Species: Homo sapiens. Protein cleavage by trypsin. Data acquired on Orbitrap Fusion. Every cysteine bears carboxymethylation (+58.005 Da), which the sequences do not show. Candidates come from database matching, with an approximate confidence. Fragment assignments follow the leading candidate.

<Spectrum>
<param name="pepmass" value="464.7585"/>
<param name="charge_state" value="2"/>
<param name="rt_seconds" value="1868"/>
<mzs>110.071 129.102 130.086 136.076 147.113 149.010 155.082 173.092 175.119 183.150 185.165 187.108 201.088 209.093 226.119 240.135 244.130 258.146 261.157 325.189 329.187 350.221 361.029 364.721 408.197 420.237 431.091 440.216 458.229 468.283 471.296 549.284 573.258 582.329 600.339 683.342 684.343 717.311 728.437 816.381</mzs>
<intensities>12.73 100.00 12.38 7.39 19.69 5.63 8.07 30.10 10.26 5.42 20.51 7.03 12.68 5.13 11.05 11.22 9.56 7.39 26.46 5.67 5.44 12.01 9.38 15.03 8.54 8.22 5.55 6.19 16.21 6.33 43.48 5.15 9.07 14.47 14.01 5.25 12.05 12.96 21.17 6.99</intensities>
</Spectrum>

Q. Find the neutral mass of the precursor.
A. 927.502 Da. Working: subtract the proton mass 1.00728 from the m/z, then multiply by 2.

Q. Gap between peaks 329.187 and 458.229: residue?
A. Gap 129.042: glutamate (E), residue mass 129.043.

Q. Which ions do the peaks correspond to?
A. y(1) +K at 147.113 | y(2) +N at 261.157 | y(4) +PI at 471.296 | y(5) +E at 600.339 | y(6) +K at 728.437 | y(6)^2 at 364.721 | b(2) +AE at 201.088 | b(3) +K at 329.187 | b(4) +E at 458.229 | y(1)-H2O at 129.102 | y(1)-NH3 at 130.086 | y(2)-NH3 at 244.130 | y(5)-H2O at 582.329 | y(7)-H2O^2 at 420.237 | b(4)-H2O at 440.216 | a(2) at 173.092 | internal EK-H2O at 240.135 | internal EK at 258.146 | internal PIN at 325.189 | internal KEPI at 468.283

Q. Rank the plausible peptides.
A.
1. AEKEPINK	0.99

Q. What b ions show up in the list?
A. b2, b3 and b4.

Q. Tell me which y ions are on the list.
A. y1, y2, y4, y5 and y6.

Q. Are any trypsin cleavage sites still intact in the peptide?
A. Missed sites: 1, after K3.